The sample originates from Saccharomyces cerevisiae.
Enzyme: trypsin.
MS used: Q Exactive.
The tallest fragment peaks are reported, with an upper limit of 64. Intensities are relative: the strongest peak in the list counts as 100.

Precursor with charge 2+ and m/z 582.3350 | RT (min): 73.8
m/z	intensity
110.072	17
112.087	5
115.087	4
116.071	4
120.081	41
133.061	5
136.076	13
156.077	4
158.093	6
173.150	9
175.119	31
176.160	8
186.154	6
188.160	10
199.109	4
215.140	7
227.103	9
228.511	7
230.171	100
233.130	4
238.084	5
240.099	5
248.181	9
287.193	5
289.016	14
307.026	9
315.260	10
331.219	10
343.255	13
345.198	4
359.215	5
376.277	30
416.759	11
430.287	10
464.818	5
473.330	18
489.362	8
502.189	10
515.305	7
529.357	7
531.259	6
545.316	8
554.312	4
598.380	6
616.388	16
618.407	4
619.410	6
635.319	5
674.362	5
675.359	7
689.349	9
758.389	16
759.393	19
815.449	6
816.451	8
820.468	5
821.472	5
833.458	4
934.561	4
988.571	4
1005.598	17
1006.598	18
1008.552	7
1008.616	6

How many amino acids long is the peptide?
Peptide length = 8 residues.

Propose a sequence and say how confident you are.
(tmt)-TVVSPFER, probability 0.95

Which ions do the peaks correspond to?
  175.119 y1+
  635.319 y5+
  833.458 y7+
  331.219 b1+
  430.287 b2+
  529.357 b3+
  616.388 b4+
  158.093 y1-NH3+
  531.259 y4-NH3+
  815.449 y7-H2O+
  598.380 b4-H2O+
  112.087 immonium R-NH3
  120.081 immonium F
  230.171 cleaved tag

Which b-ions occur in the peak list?
b1, b2, b3 and b4.

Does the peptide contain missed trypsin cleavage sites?
None present.

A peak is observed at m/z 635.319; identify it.
m/z 635.319 is identified as y5+, representing the last 5 residues (SPFER), charge 1+.